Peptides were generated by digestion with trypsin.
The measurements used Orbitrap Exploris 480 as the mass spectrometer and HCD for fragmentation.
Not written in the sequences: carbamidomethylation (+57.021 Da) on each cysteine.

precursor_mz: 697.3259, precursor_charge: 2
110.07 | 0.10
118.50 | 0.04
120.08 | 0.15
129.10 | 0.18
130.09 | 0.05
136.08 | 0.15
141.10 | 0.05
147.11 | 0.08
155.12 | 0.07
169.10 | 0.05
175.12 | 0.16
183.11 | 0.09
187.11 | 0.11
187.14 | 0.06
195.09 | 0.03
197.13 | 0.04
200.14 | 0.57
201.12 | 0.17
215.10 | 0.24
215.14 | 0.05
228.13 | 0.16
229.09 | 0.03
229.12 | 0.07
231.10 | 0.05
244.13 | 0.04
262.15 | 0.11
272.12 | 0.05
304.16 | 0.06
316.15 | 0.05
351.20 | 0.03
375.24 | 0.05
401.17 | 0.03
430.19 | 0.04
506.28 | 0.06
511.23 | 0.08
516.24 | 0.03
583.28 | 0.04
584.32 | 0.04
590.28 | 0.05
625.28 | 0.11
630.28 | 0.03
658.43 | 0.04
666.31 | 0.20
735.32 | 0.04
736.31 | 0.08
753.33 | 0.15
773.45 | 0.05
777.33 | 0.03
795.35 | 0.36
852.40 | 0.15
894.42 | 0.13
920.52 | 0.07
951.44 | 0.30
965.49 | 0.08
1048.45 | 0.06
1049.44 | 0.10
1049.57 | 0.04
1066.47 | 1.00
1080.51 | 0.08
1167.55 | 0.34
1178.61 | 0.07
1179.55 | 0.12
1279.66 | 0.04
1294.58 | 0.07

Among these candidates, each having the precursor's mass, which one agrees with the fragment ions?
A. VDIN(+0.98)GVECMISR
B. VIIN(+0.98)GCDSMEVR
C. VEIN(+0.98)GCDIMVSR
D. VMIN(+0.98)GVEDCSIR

Option A.

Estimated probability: 99%
Labelled peaks: y9 1066.47, y6 795.35, y8 951.44, b2 215.10, y5 666.31, internal-IS 201.12, y1 175.12, y7 894.42, y10 1179.55, y2 262.15, a2 187.11, y9-NH3 1049.44, internal-IS-H2O 183.11, y11 1294.58, internal-DI 229.12, y4 506.28, y9-H2O 1048.45, internal-N(+0.98)GV 272.12, y3 375.24, y10(2+) 590.28, y6-H2O 777.33, internal-DIN(+0.98)G 401.17